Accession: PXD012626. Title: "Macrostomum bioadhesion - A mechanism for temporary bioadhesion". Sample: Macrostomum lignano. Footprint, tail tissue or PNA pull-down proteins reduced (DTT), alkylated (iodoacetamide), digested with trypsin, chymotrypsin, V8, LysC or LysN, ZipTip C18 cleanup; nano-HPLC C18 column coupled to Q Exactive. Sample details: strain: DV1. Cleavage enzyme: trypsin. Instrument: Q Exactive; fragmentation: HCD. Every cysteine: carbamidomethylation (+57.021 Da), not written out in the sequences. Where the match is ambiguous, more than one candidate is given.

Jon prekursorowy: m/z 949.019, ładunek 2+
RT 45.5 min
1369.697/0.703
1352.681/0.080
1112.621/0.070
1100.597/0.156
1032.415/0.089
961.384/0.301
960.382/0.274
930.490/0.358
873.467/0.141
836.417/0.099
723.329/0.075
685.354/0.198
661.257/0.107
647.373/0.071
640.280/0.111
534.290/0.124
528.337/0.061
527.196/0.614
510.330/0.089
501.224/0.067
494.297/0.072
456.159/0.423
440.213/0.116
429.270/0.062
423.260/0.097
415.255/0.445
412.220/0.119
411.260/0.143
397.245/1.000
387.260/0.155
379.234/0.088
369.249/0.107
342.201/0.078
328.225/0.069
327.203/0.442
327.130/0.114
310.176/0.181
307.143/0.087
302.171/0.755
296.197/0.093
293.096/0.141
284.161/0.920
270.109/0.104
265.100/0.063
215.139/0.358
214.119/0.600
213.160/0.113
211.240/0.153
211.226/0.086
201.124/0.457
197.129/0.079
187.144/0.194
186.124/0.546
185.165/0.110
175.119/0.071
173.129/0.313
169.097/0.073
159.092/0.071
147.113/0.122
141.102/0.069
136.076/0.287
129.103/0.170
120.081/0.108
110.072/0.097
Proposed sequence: TVTLIPGDGIGPEISNSVK [firm, 99%]
Modifications: none; Matched intensity: 54%; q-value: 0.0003; Precursor neutral mass: 1896.023 Da; Residues the ladder does not order: T1-V2, P6-D8, G9-I10, P12-E13, S15-V18
Identified fragments:
129.10,y1-H2O
147.11,y1
173.13,a2
187.14,internal-TL-CO
197.13,internal-TL-H2O
201.12,b2
215.14,internal-TL
270.11,internal-PGD
284.16,b3-H2O
302.17,b3
327.13,internal-PGDG
328.23,internal-TLI
387.26,a4
397.25,b4-H2O
415.26,b4
440.21,internal-PGDGI
510.33,b5-H2O
528.34,b5
534.29,y5
647.37,y6
685.35,y14++
873.47,y8
930.49,y9
1100.60,y11
1352.68,y14-NH3
1369.70,y14